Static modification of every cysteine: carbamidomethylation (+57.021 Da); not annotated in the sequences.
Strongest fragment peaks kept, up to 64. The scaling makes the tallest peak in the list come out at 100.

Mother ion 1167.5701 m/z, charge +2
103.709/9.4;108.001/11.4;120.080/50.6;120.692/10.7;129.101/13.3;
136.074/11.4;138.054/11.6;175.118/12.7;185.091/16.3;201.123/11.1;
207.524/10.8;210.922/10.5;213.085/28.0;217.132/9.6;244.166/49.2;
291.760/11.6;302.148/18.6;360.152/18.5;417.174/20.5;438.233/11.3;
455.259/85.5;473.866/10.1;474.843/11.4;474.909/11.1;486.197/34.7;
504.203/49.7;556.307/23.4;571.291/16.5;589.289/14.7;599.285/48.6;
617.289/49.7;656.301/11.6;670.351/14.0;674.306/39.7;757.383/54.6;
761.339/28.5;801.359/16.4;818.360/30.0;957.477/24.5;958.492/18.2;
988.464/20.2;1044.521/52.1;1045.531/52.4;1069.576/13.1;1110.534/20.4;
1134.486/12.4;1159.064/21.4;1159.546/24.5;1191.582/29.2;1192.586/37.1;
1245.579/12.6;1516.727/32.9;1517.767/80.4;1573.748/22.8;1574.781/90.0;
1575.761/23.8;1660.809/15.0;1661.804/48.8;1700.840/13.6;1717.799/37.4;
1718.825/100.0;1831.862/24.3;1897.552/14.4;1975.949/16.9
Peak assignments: 244.166 = y2, 455.259 = y4, 556.307 = y5, 670.351 = y6, 757.383 = y7, 957.477 = y9, 1044.521 = y10, 1191.582 = y11, 1516.727 = y14, 1573.748 = y15, 1660.809 = y16, 1717.799 = y17, 213.085 = b2, 360.152 = b3, 417.174 = b4, 504.203 = b5, 617.289 = b6, 674.306 = b7, 761.339 = b8, 818.360 = b9, 129.101 = y1-H2O, 438.233 = y4-NH3, 486.197 = b5-H2O, 599.285 = b6-H2O, 656.301 = b7-H2O, 185.091 = a2, 589.289 = a6, 1159.064 = prec-NH3^2, 201.123 = int SL, 302.148 = int PFG, 120.080 = immonium F, 1045.531 = y10 M+1, 1192.586 = y11 M+1
Likeliest peptide: DPFGSLGSGPDLFSSLSNTPNPK (99%)
Mods: none
Elemental formula: C103H156N26O36
Calculated monoisotopic mass: 2333.1176 Da
Mass error: +3.5 ppm
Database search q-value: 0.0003
Precursor neutral mass: 2333.126 Da
Residues the ladder does not order: D1-P2, P10-L12, S15-L16, P20-N21, P22-K23

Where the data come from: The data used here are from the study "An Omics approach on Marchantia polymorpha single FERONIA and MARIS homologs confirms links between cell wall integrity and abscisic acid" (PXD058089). Species: Marchantia polymorpha. Experimental condition: run type: fraction series; material: thallus with rhizoids; pooled conditions: Tak-1, Tak-2, Mpfer-1, Mpmri-1; extract: strong cation exchange fractionation; fraction: SCX fraction 6. Digestion protease: trypsin. MS/MS on Q Exactive Plus, fragmentation by HCD.